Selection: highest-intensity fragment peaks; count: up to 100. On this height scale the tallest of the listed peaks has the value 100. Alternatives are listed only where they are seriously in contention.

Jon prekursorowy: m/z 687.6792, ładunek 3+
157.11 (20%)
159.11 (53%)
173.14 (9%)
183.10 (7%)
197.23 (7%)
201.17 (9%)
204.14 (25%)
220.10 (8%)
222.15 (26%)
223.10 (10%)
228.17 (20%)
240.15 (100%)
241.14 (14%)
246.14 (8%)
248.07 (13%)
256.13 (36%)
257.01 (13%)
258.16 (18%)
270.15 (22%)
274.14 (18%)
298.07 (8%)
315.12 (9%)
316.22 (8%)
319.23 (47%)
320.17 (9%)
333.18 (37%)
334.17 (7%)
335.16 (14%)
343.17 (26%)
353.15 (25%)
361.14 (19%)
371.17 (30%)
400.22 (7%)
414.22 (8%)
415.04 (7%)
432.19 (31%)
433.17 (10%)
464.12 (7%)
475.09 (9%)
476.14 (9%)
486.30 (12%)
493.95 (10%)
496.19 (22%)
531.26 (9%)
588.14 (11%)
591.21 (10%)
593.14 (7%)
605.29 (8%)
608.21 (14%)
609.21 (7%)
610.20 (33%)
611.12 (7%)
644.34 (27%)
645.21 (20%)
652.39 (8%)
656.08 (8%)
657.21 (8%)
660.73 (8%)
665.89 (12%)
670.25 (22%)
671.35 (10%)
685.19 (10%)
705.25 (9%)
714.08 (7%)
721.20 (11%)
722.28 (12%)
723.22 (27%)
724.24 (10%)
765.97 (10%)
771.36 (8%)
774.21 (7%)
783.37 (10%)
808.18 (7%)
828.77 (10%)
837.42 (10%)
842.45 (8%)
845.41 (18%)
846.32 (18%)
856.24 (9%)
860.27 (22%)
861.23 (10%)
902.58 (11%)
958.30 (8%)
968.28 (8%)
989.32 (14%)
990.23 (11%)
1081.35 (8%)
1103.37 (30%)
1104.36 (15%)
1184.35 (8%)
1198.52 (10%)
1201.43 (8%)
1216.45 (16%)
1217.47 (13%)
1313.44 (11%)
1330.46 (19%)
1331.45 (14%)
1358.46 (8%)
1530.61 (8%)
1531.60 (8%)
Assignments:
- 333.18: y2+ +WK
- 496.19: y3+ +Y
- 610.20: y4+ +N
- 723.22: y5+ +I
- 860.27: y6+ +H
- 989.32: y7+ +E
- 1103.37: y8+ +N
- 1216.45: y9+ +L
- 1330.46: y10+ +N
- 665.89: y10++
- 722.28: y11++ +L
- 1530.61: y12+ +S
- 765.97: y12++
- 846.32: y13++ +C(cam)
- 902.58: y14++ +I
- 258.16: b2+ +EK
- 371.17: b3+ +I
- 531.26: b4+ +C(cam)
- 845.41: b7+ +SLN
- 1201.43: b10+ +LNE
- 670.25: b11++ +H
- 783.37: b13++ +IN
- 315.12: y2-H2O+
- 593.14: y4-NH3+
- 705.25: y5-H2O+
- 842.45: y6-H2O+
- 240.15: b2-H2O+
- 353.15: b3-H2O+
- 660.73: b11-H2O++
- 774.21: b13-H2O++
- 343.17: a3+
- 159.11: immonium W
- 611.12: y4+ isotope
- 724.24: y5+ isotope
- 861.23: y6+ isotope
- 990.23: y7+ isotope
- 1104.36: y8+ isotope
- 1217.47: y9+ isotope
- 1331.45: y10+ isotope
- 1531.60: y12+ isotope
Peptide matches: {"EKIC(cam)SLNLNEHINYWK": "99%"}
Cleavages seen: 13 of 15 | Observed mass: 2060.016 Da | Stretches of unproven order: E1-K2, W15-K16

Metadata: Sample source (organism): Plasmodium berghei anka. Recorded for this sample: strain: ANKA; extract: anti-HA co-immunoprecipitation. Fragment tolerance: 0.5 m/z.